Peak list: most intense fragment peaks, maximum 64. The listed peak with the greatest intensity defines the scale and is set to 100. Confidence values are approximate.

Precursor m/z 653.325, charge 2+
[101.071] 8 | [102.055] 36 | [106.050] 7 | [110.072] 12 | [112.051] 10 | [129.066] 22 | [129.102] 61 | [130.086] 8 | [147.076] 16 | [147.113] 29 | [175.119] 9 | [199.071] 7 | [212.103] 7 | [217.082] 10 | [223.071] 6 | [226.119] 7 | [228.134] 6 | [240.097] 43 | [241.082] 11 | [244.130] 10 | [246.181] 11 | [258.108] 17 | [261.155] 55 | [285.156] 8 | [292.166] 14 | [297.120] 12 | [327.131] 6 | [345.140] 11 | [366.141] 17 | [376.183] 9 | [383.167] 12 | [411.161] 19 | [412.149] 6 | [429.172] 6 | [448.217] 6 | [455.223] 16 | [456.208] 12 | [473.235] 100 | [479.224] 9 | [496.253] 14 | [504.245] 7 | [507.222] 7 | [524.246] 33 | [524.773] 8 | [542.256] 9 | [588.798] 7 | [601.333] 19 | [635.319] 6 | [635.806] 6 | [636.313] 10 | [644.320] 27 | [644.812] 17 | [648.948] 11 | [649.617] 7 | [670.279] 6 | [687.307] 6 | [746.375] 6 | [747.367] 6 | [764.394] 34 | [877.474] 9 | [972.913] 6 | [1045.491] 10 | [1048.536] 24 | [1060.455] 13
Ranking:
1. EQGNIYKPN[+0.9840]NK 0.98
Modifications: deamidation on N9
Explained intensity: 73%
Cleavages seen: 9 of 10
Order not shown by the fragments: G3-N4
Peak labels:
101.071 immonium Q
102.055 a1
129.102 y1-H2O
130.086 y1-NH3
147.113 y1
228.134 internal NI
240.097 b2-H2O
241.082 b2-NH3
244.130 y2-NH3
258.108 b2
261.155 y2
285.156 internal GNI
292.166 internal YK
297.120 b3-H2O
327.131 internal PN[+0.9840]N
376.183 y3
411.161 b4-H2O
412.149 b4-NH3
429.172 b4
448.217 internal GNIY
455.223 y4-H2O
456.208 y4-NH3
473.235 y4
504.245 internal YKPN[+0.9840]
524.246 b5-H2O
524.773 y9 2+
542.256 b5
588.798 y10 2+
601.333 y5
644.320 precursor-H2O 2+
644.812 precursor-NH3 2+
687.307 b6-H2O
747.367 y6-NH3
764.394 y6
877.474 y7
1045.491 b9
1048.536 y9

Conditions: Species in the dataset: Homo sapiens and Mus musculus. Proteolysis was carried out with trypsin. The measurements were made on Q Exactive.